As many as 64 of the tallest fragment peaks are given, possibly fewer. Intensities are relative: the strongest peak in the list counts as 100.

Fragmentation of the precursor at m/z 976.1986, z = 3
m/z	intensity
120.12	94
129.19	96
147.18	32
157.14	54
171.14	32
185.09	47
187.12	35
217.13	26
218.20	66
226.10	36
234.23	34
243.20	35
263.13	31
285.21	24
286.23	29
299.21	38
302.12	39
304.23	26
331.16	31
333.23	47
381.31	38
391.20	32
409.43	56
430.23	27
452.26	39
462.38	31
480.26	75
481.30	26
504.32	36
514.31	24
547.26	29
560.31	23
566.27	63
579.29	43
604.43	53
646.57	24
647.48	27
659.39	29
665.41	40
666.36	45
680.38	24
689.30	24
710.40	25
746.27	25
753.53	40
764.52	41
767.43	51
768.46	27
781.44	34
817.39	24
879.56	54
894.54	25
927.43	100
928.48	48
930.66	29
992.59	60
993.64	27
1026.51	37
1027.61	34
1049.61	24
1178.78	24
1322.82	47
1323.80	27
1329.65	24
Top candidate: LANKPGVHIYNLGAGVGSSVLDVVNAFSK
How sure: very strong, 99%
Not ruled out: none
Modified residues: none
Monoisotopic mass: 2925.5712 Da
Bond coverage: 20 of 28
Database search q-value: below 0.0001
Source protein: UDP-glucose 4-epimerase (galE, A0A6M7H2T2)
Taxon: Escherichia coli
Residues whose order the peaks leave open: L1-A2, K4-V7, L12-G13, A14-G15, G17-S18, S19-V20
Marked peaks:
129.19: y1-H2O
120.12: F immonium
566.27: y5
992.59: y9
409.43: b8(2+)
879.56: y8
157.14: a2
604.43: b11(2+)
185.09: b2
1322.82: y13
333.23: y6(2+)
764.52: y7
753.53: b15(2+)
665.41: y6
452.26: y4
381.31: y3
299.21: b3
234.23: y2
147.18: y1
930.66: b9
547.26: b10(2+)
647.48: y6-H2O
1323.80: y13 iso1
993.64: y9 iso1
217.13: y2-NH3
817.39: b8
689.30: b13(2+)
1178.78: y11
680.38: b7

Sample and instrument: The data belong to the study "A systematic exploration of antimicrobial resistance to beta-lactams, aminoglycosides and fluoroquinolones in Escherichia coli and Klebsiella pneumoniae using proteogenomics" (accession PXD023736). Taxon: Escherichia coli. The digest was prepared with trypsin. These are HCD spectra acquired on Orbitrap Fusion Lumos. Low-resolution MS/MS; allow 0.5 m/z on fragment masses.